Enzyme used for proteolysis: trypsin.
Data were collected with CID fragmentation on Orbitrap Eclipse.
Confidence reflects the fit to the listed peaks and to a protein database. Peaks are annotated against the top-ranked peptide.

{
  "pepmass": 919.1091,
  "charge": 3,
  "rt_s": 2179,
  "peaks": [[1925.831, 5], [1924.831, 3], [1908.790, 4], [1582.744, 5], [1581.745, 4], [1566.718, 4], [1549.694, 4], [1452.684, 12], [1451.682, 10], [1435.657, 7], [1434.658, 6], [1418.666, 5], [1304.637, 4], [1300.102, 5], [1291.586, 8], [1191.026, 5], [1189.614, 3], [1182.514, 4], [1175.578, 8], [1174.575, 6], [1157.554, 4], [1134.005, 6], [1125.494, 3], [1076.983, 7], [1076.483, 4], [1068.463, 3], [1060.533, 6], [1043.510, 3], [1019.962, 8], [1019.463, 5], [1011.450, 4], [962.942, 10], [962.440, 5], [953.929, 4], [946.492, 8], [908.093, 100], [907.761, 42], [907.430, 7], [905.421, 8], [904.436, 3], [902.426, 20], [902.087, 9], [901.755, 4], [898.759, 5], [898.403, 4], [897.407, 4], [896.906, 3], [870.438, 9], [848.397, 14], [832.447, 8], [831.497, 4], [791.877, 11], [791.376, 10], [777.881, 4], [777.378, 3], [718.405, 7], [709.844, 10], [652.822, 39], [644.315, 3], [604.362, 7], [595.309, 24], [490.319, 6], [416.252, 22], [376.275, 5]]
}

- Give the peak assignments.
    376.28 y1+ +K[+229.1629]
  490.32 y2+ +N
  604.36 y3+ +N
  718.41 y4+ +N
  832.45 y5+ +N
  946.49 y6+ +N
  1060.53 y7+ +N
  1174.58 y8+ +N
  1451.68 y10+ +NY
  1566.72 y11+ +D
  1924.83 y14+ +NED
  831.50 b3+ +[+229.1629]-K[+229.1629]ED
  416.25 b3++
  1189.61 b6+ +NED
  595.31 b6++
  1304.64 b7+ +D
  652.82 b7++
  709.84 b8++ +N
  1581.75 b9+ +Y
  791.38 b9++
  848.40 b10++ +N
  905.42 b11++ +N
  962.44 b12++ +N
  1019.46 b13++ +N
  1076.48 b14++ +N
  1043.51 y7-NH3+
  1157.55 y8-NH3+
  1434.66 y10-NH3+
  1549.69 y11-NH3+
  644.32 b7-NH3++
  896.91 b11-NH3++
  953.93 b12-NH3++
  791.88 b9++ iso1
  897.41 b11-NH3++ iso1
  962.94 b12++ iso1
  1019.96 b13++ iso1
  1076.98 b14++ iso1
  1175.58 y8+ iso1
  1435.66 y10-NH3+ iso1
  1452.68 y10+ iso1
  1582.74 b9+ iso1
  1925.83 y14+ iso1

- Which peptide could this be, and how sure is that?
  [+229.1629]-K[+229.1629]EDNEDDNYNNNNNNNK[+229.1629]
Confidence: firm

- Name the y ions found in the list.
  y1, y2, y3, y4, y5, y6, y7, y8, y10, y11 and y14.

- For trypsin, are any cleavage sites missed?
  Yes, 1; the enzyme did not cut after K1.